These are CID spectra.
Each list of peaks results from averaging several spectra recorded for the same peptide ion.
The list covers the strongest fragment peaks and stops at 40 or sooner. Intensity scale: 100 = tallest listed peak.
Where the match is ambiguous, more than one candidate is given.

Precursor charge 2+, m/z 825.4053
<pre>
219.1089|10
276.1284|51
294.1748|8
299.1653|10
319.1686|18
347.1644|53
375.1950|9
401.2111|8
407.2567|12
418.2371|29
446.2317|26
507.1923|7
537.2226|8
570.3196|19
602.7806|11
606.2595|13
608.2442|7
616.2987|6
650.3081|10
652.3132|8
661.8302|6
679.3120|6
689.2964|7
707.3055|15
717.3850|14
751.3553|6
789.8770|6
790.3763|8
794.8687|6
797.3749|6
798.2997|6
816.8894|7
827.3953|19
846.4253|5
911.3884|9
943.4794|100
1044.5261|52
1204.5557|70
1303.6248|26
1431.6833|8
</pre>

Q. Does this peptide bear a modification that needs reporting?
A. Yes (carbamidomethylation on C6).

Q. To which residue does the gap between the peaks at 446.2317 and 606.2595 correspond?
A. A residue mass of 160.0306, that of cysteine (C) with carbamidomethylation, matches the observed gap of 160.0278.

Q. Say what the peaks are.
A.
294.1748,y2
407.2567,y3
570.3196,y4
717.3850,y5
846.4253,y6
943.4794,y7
1044.5261,y8
1204.5557,y9
602.7806,y9++
1303.6248,y10
652.3132,y10++
1431.6833,y12
789.8770,y13++
219.1089,b2
276.1284,b3
347.1644,b4
446.2317,b5
606.2595,b6
707.3055,b7
679.3120,y11-NH3++
689.2964,b7-H2O
319.1686,a4
418.2371,a5
816.8894,p-NH3++
375.1950,int(FGAV)
537.2226,int(PEFY)
650.3081,int(PEFYL)
797.3749,int(PEFYLF)
790.3763,y13++ 13C

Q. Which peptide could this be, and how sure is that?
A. {"AFGAVC[Carbamidomethyl]TPEFYLFK": "confident"}

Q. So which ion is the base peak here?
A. The identity of the m/z 943.4794 peak is y7: the last 7 residues (PEFYLFK), charge 1+.

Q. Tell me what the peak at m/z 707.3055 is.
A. The signal at m/z 707.3055 corresponds to b7, namely the first 7 residues (AFGAVCT), charge 1+.

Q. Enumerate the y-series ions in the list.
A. y2, y3, y4, y5, y6, y7, y8, y9, y10, y12 and y13.